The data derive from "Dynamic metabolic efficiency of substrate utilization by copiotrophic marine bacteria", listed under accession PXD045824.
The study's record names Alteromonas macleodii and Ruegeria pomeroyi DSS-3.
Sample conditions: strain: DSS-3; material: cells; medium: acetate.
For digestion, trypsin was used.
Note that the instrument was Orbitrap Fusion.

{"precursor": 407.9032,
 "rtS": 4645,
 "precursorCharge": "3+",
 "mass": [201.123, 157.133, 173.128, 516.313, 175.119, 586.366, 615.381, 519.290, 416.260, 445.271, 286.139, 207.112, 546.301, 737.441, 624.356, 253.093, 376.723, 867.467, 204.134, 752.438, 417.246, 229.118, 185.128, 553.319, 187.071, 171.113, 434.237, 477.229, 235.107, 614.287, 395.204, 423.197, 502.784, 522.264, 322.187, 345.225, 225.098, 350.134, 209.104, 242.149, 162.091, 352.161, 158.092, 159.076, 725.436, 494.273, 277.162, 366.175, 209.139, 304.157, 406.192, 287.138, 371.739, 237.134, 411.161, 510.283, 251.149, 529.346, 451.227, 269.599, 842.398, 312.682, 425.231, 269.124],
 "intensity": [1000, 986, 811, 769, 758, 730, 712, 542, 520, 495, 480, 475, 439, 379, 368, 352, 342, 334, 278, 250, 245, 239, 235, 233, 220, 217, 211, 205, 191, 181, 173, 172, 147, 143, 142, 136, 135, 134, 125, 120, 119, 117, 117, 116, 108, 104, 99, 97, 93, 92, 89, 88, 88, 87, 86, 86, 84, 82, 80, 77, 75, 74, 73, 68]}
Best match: ALGIDHVVLER
How sure: 99%
Formula: C54H92N16O16; Calculated monoisotopic mass: 1220.6877 Da; Bond coverage: 9 of 10; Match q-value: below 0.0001; Species: Ruegeria pomeroyi; Precursor neutral mass: 1220.688 Da; Order taken from the database: A1-L2
Annotation:
- 157.133: a2
- 158.092: y1-NH3
- 175.119: y1
- 185.128: b2
- 242.149: b3
- 304.157: y2
- 352.161: int DHV
- 366.175: int IDH
- 376.723: y6(2+)
- 417.246: y3
- 423.197: int GIDH
- 425.231: y7-H2O(2+)
- 434.237: y7(2+)
- 451.227: int DHVV
- 510.283: y9-H2O(2+)
- 516.313: y4
- 519.290: y9(2+)
- 615.381: y5
- 752.438: y6
- 867.467: y7
Apparently also in the isolation window: DLGLAIGR (2+), giving b2 229.118, b3 286.139, y3 345.225, y4 416.260, y5 529.346, y6 586.366